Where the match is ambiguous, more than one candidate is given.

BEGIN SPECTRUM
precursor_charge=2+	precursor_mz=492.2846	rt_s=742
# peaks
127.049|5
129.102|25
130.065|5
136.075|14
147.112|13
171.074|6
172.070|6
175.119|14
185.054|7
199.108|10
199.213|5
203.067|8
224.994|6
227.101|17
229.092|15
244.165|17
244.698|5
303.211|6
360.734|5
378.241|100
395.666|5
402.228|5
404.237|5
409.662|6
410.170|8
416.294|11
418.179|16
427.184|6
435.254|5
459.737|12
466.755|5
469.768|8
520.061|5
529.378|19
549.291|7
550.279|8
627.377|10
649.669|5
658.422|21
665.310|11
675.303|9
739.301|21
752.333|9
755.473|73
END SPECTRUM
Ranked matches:
* GGNPEIIRK (confidence 99%)
Modifications: none | Formula: C42H74N14O13 | Calculated monoisotopic mass: 982.5560 Da | Cleavages seen: 6 of 8 | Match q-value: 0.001 | Protein: Probable serine--tRNA ligase, cytoplasmic (sars-1, Q18678) | Location: 13-21 | Order not shown by the fragments: G1-N3
Assigned peaks: y6^2+ (378.241); y6 (755.473); y1-H2O (129.102); y5 (658.422); y4 (529.378); internal PE (227.101); b3 (229.092); y1 (147.112); y3 (416.294); internal PE-CO (199.108); y2 (303.211); internal GN (172.070)

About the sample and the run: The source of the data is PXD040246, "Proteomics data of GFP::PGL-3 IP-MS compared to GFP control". Organism: Caenorhabditis elegans. Sample conditions: material: embryos; treatment: heat stress (26 °C); extract: GFP-Trap immunoprecipitation. Proteolysis: trypsin. The spectra come from Orbitrap Exploris 480, and fragmentation was by HCD.